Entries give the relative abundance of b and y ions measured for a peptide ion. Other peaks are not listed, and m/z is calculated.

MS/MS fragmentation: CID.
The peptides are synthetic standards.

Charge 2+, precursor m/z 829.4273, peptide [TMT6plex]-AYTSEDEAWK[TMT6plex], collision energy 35
[1357.647, 36.0] = y9|[1282.579, 39.0] = b9|[1194.584, 23.0] = y8|[1096.500, 43.0] = b8|[1093.536, 32.0] = y7|[1025.463, 29.0] = b7|[1006.504, 13.0] = y6|[896.420, 100.0] = b6|[877.462, 35.0] = y5|[781.393, 50.0] = b5
[762.435, 98.0] = y4|[652.350, 10.0] = b4|[633.392, 59.0] = y3|[597.796, 6.0] = y8²⁺|[565.318, 23.0] = b3|[562.355, 48.0] = y2|[547.272, 9.0] = y7²⁺|[464.271, 28.0] = b2|[439.234, 3.0] = y5²⁺|[376.276, 71.0] = y1
[301.207, 14.0] = b1

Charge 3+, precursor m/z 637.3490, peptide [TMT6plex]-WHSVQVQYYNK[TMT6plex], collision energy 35
[1094.594, 2.0] = b7|[1043.572, 6.0] = y6|[966.536, 9.0] = b6|[944.504, 15.0] = y5|[867.467, 10.0] = b5|[816.445, 46.0] = y4|[767.886, 13.0] = b10²⁺|[747.899, 1.0] = y10²⁺|[739.409, 19.0] = b4|[710.864, 28.0] = b9²⁺
[653.382, 52.0] = y3|[640.340, 1.0] = b3|[629.333, 35.0] = b8²⁺|[586.319, 8.0] = y7²⁺|[553.308, 4.0] = b2|[547.801, 100.0] = b7²⁺|[522.290, 6.0] = y6²⁺|[490.319, 40.0] = y2|[483.772, 41.0] = b6²⁺|[472.756, 4.0] = y5²⁺
[434.237, 44.0] = b5²⁺|[416.250, 1.0] = b1|[408.726, 3.0] = y4²⁺|[376.276, 17.0] = y1|[370.208, 4.0] = b4²⁺|[327.195, 1.0] = y3²⁺|[320.674, 1.0] = b3²⁺

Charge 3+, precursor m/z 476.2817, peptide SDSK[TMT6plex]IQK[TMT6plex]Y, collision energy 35
[780.482, 9.1] = y4|[760.440, 12.7] = b5|[667.398, 90.9] = y3|[647.356, 45.5] = b4|[623.382, 23.6] = b7²⁺|[612.889, 12.7] = y6²⁺|[569.373, 12.7] = y5²⁺|[539.339, 100.0] = y2|[444.753, 74.6] = b6²⁺|[390.744, 27.3] = y4²⁺
[380.724, 69.1] = b5²⁺|[334.202, 20.0] = y3²⁺|[324.182, 18.2] = b4²⁺|[290.098, 3.6] = b3|[203.066, 7.3] = b2|[182.081, 9.1] = y1